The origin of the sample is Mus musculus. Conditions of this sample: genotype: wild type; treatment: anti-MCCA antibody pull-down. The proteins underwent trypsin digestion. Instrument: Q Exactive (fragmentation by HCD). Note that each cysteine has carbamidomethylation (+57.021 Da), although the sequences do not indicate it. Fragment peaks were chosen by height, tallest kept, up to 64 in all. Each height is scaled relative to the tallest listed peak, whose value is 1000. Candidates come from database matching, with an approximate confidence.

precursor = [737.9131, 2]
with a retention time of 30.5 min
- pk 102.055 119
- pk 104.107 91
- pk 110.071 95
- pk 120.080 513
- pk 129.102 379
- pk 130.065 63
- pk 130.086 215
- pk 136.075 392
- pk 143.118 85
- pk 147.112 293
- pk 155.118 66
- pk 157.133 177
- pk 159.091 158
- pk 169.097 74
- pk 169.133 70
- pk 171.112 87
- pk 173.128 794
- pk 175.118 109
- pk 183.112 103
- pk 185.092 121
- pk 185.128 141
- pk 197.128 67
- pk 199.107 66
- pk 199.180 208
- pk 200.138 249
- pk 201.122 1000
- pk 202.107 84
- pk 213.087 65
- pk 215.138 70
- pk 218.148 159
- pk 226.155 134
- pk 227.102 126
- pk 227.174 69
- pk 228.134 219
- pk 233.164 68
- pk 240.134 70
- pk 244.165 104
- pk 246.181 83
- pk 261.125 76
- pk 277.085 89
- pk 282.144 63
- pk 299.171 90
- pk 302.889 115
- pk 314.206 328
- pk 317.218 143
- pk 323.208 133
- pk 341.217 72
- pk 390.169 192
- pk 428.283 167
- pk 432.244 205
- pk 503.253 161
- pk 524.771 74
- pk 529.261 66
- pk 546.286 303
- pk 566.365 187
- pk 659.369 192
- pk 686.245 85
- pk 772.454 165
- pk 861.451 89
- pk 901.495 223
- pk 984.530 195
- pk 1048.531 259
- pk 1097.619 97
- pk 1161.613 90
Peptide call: TVLIM(+15.99)ELINN(+0.98)VAK
Conf.: 98%
Modified residues: oxidation on M5 and deamidation on N10
Precursor error: +0.3 ppm
Bond coverage: 11 of 12
Source protein: ATP synthase F(1) complex catalytic subunit beta, mitochondrial (Atp5f1b, P56480)
Residues the ladder does not order: T1-V2
Explained peaks: Imm-E (102.055) | y1-H2O+ (129.102) | y1-NH3+ (130.086) | int(VA-CO) (143.118) | y1+ (147.112) | int(VA) (171.112) | a2+ (173.128) | b2-H2O+ (183.112) | int(LI-CO) (199.180) | y2-H2O+ (200.138) | b2+ (201.122) | y2+ (218.148) | int(LI) (227.174) | int(IN) (228.134) | int(IM(+15.99)) (261.125) | int(M(+15.99)E) (277.085) | b3+ (314.206) | y3+ (317.218) | int(LIN) (341.217) | int(IM(+15.99)E) (390.169) | y4+ (432.244) | int(LIM(+15.99)E) (503.253) | y9++ (524.771) | y5-NH3+ (529.261) | y5+ (546.286) | y6+ (659.369) | y7+ (772.454) | y8+ (901.495) | y9-CH4SO+ (984.530) | y9+ (1048.531) | y10-CH4SO+ (1097.619) | y10+ (1161.613)